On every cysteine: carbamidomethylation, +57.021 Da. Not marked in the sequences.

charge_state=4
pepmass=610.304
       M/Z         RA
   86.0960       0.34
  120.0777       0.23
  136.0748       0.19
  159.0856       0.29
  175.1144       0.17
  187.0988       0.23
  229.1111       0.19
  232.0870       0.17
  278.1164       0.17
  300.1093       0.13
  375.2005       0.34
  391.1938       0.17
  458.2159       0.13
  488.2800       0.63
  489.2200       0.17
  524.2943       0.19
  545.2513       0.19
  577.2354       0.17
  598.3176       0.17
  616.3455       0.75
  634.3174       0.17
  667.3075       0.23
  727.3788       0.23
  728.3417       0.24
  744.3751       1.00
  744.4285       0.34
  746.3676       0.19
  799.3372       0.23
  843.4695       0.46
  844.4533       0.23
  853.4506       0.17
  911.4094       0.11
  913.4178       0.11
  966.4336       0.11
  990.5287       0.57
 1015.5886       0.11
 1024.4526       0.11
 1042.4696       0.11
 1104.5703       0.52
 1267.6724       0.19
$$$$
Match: SGSVANNWIEIYNFVQQLAER (0.90)
PTMs: none
Elemental formula: C109H164N30O34
Theoretical neutral mass: 2437.2026 Da
Protein match: Anthrax toxin receptor 2 (ANTXR2, P58335)
Species: Homo sapiens
Order not fixed by the main ion series: S1-S3, V4-I11, V15-Q16, A19-R21
Peak assignments:
- y5, 616.3455
- y4, 488.2800
- y8, 990.5287
- y9, 1104.5703
- y7, 843.4695
- imm. L/I, 86.0960
- y3, 375.2005
- imm. F, 120.0777
- y6-NH3, 727.3788
- b8-NH3, 799.3372
- y12-H2O^2, 746.3676
- imm. Y, 136.0748
- y5-H2O, 598.3176
- b3, 232.0870
- internal IYN, 391.1938
- y10^2, 634.3174

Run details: Sample from Homo sapiens. Protein cleavage by trypsin. Spectra were acquired on TripleTOF 5600.